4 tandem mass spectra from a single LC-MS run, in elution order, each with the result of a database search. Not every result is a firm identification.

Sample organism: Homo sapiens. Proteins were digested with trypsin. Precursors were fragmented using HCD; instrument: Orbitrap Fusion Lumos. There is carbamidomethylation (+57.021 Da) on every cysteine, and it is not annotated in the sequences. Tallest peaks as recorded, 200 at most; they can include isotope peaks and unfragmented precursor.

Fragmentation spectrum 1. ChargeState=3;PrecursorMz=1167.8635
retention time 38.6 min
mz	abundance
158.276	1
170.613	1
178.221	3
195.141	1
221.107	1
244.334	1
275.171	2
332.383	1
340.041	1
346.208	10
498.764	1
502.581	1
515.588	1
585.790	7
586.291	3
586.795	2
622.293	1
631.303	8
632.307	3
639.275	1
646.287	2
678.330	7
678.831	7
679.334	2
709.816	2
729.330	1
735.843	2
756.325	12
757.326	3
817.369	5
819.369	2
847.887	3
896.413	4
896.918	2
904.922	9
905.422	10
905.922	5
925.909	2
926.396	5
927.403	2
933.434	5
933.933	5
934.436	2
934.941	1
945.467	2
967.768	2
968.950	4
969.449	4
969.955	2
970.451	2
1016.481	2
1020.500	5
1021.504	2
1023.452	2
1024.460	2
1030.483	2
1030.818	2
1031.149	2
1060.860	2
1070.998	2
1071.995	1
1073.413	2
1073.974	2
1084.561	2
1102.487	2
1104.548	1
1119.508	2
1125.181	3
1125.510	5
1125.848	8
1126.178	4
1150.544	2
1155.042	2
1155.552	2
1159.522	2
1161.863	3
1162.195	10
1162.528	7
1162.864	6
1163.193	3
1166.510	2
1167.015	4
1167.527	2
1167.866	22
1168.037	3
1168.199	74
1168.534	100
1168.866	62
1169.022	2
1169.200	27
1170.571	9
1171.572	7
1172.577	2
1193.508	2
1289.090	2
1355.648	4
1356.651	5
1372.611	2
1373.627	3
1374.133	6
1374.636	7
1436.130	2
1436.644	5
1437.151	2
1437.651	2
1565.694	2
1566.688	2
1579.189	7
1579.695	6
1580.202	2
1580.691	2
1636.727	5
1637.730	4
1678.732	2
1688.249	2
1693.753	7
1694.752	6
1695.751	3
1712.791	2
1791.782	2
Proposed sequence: GAP(ox)GDRGEP(ox)GPP(ox)GPAGFAGPP(ox)GADGQPGAKGEP(ox)GDAGAK - 70%
Peak annotations: 275.171 -> y3, 346.208 -> y4, 585.790 -> y13++, 586.291 -> y13++ iso1, 586.795 -> y13++ iso2, 631.303 -> y7, 632.307 -> y7 iso1, 678.330 -> y15++, 678.831 -> y15++ iso1, 679.334 -> y15++ iso2, 709.816 -> b16++, 735.843 -> y16++, 756.325 -> b8, 757.326 -> b8 iso1, 817.369 -> y9, 847.887 -> y19-NH3++, 896.413 -> y20-NH3++, 896.918 -> y20-NH3++ iso1, 904.922 -> y20++, 905.422 -> y20++ iso1, 905.922 -> y20++ iso2, 926.396 -> b10, 927.403 -> b10 iso1, 933.434 -> y21++, 933.933 -> y21++ iso1, 934.436 -> y21++ iso2, 934.941 -> y21++ iso3, 945.467 -> y10, 968.950 -> y22++, 969.449 -> y22++ iso1, 969.955 -> y22++ iso2, 970.451 -> y22++ iso3, 1023.452 -> b11, 1070.998 -> y24++, 1073.974 -> b24++, 1102.487 -> b25++, 1125.181 -> y37+++, 1125.510 -> y37+++ iso1, 1125.848 -> y37+++ iso2, 1126.178 -> y37+++ iso3, 1155.042 -> y26++, 1155.552 -> y26++ iso1, 1161.863 -> p-H2O+++, 1162.195 -> p-NH3+++, 1162.528 -> p-NH3+++ iso1, 1162.864 -> p-NH3+++ iso2, 1163.193 -> p-NH3+++ iso3, 1167.866 -> p+++, 1168.199 -> p+++ iso1, 1168.534 -> p+++ iso2, 1168.866 -> p+++ iso3, 1170.571 -> y13, 1171.572 -> y13 iso1, 1172.577 -> y13 iso2, 1193.508 -> b13, 1355.648 -> y15, 1356.651 -> y15 iso1, 1373.627 -> y31++, 1374.133 -> y31++ iso1, 1374.636 -> y31++ iso2, 1565.694 -> b17, 1566.688 -> b17 iso1, 1636.727 -> b18, 1637.730 -> b18 iso1, 1693.753 -> b19, 1694.752 -> b19 iso1, 1695.751 -> b19 iso2

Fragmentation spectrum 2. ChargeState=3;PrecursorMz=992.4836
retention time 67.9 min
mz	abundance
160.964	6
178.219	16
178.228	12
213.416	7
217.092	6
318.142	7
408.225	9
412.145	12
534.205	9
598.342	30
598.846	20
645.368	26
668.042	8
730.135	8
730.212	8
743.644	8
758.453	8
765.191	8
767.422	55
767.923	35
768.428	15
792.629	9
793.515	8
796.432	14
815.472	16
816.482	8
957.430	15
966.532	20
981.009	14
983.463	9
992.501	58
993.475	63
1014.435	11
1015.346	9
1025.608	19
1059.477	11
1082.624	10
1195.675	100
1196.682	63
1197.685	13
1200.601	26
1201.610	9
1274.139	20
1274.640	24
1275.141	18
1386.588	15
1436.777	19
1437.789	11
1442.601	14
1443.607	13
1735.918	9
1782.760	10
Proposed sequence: GDAGQP(ox)GEKGSP(ox)GAQGP(ox)P(ox)GAP(ox)GPLGIAGITGAR - 35%
Peak annotations: 412.145 -> b5-NH3, 598.342 -> y13++, 598.846 -> y13++ iso1, 645.368 -> y7, 758.453 -> y8, 815.472 -> y9, 816.482 -> y9 iso1, 1025.608 -> y11, 1082.624 -> y12, 1195.675 -> y13, 1196.682 -> y13 iso1, 1197.685 -> y13 iso2, 1274.139 -> y28++, 1274.640 -> y28++ iso1, 1275.141 -> y28++ iso2, 1436.777 -> y16, 1437.789 -> y16 iso1

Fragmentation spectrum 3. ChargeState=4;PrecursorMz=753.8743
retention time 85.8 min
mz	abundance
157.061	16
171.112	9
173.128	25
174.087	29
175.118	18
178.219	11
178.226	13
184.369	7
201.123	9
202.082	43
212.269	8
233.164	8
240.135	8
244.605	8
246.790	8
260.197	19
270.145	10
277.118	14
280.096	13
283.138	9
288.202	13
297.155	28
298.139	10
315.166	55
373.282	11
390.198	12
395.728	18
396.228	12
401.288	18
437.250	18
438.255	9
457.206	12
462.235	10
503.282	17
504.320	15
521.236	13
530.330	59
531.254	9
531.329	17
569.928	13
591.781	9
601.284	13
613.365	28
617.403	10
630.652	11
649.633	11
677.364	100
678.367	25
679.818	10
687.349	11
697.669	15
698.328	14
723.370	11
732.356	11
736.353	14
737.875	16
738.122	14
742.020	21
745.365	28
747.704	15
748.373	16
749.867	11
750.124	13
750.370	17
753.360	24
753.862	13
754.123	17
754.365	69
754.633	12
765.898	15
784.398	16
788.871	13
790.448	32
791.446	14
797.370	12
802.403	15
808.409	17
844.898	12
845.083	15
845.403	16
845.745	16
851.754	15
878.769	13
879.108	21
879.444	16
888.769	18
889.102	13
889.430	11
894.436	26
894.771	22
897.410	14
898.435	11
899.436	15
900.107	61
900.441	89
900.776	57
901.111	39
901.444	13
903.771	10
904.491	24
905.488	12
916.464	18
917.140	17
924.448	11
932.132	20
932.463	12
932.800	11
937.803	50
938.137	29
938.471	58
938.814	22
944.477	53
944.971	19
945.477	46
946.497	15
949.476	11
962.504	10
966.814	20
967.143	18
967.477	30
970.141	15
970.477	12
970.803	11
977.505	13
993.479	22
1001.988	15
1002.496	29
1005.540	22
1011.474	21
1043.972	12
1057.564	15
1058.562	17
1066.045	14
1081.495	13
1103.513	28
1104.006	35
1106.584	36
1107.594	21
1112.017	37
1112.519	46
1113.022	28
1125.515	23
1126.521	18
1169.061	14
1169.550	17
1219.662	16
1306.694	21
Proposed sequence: NSLFEYQKN(deam)NKDSHSLTTNIM(ox)EILR - 80%; else NSLFEYQKNN(deam)KDSHSLTTNIM(ox)EILR - 15%
Too few site-determining ions to place the modification firmly.
Organism: Homo sapiens
Peak annotations, taking the likeliest candidate: 173.128 -> internal SL-CO, 174.087 -> a2, 175.118 -> y1, 201.123 -> internal SL, 202.082 -> b2, 277.118 -> internal FE, 288.202 -> y2, 297.155 -> b3-H2O, 298.139 -> b3-NH3, 315.166 -> b3, 395.728 -> y6++, 396.228 -> y6++ iso1, 401.288 -> y3, 462.235 -> b4, 530.330 -> y4, 531.329 -> y4 iso1, 613.365 -> y5-CH4SO, 677.364 -> y5, 678.367 -> y5 iso1, 737.875 -> p-CH4SO++++, 738.122 -> p-CH4SO++++ iso1, 765.898 -> y13++, 790.448 -> y6, 791.446 -> y6 iso1, 897.410 -> b15++, 900.107 -> y22+++, 900.441 -> y22+++ iso1, 900.776 -> y22+++ iso2, 901.111 -> y22+++ iso3, 904.491 -> y7, 905.488 -> y7 iso1, 937.803 -> y23+++, 938.137 -> y23+++ iso1, 938.471 -> y23+++ iso2, 944.477 -> y16++, 944.971 -> y16++ iso1, 966.814 -> y24+++, 967.143 -> y24+++ iso1, 967.477 -> y24+++ iso2, 1001.988 -> y17++, 1002.496 -> y17++ iso1, 1005.540 -> y8, 1066.045 -> y18++, 1103.513 -> b19-NH3++, 1104.006 -> b19-NH3++ iso1, 1106.584 -> y9, 1107.594 -> y9 iso1, 1112.017 -> b19++, 1112.519 -> b19++ iso1, 1113.022 -> b19++ iso2, 1125.515 -> b9, 1126.521 -> b9 iso1, 1219.662 -> y10, 1306.694 -> y11

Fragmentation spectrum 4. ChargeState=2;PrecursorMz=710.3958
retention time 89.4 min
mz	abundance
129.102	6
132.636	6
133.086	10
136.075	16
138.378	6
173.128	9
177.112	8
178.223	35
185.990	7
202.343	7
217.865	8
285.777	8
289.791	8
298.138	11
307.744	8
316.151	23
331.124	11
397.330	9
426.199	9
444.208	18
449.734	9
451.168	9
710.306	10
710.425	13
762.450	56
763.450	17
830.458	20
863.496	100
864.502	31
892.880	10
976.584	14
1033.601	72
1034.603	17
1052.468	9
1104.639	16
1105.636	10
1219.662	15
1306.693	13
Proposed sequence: LSDAGITP(ox)LFLTR - 70%
Peak annotations: 173.128 -> a2, 298.138 -> b3-H2O, 316.151 -> b3, 331.124 -> internal SDAG, 426.199 -> b5-H2O, 444.208 -> b5, 762.450 -> y6, 763.450 -> y6 iso1, 863.496 -> y7, 864.502 -> y7 iso1, 976.584 -> y8, 1033.601 -> y9, 1034.603 -> y9 iso1, 1104.639 -> y10, 1105.636 -> y10 iso1, 1219.662 -> y11, 1306.693 -> y12